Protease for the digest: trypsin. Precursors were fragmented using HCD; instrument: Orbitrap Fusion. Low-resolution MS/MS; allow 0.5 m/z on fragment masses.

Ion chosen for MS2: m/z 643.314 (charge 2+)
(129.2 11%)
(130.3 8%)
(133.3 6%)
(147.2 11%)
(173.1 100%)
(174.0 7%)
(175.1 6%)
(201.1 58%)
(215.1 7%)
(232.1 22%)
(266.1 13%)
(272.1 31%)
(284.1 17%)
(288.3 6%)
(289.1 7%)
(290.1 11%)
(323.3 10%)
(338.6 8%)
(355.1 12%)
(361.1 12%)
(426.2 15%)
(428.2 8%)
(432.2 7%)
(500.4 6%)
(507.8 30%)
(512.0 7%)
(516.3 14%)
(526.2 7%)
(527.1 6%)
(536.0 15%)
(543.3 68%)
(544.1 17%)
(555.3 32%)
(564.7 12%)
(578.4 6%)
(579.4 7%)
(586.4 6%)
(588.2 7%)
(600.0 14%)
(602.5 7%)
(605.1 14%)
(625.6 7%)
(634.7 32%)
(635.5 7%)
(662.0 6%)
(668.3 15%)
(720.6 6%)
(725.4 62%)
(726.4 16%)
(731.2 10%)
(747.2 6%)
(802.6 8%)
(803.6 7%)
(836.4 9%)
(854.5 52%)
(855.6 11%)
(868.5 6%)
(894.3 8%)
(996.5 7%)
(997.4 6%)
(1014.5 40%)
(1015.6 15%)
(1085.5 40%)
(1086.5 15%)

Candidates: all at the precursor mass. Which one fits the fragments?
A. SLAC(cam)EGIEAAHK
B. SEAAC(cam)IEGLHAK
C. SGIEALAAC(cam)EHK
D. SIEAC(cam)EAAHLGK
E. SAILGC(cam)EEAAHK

SLAC(cam)EGIEAAHK, choice A.

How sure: confident
Fragment ions: 147.2 y1, 173.1 a2, 201.1 b2, 266.1 y2-H2O, 272.1 b3, 284.1 y2, 355.1 y3, 426.2 y4, 432.2 b4, 507.8 y9^2, 543.3 y10^2, 555.3 y5, 600.0 y11^2, 634.7 p-H2O^2, 668.3 y6, 725.4 y7, 726.4 y7 13C, 731.2 b7, 836.4 y8-H2O, 854.5 y8, 855.6 y8 13C, 996.5 y9-H2O, 1014.5 y9, 1015.6 y9 13C, 1085.5 y10, 1086.5 y10 13C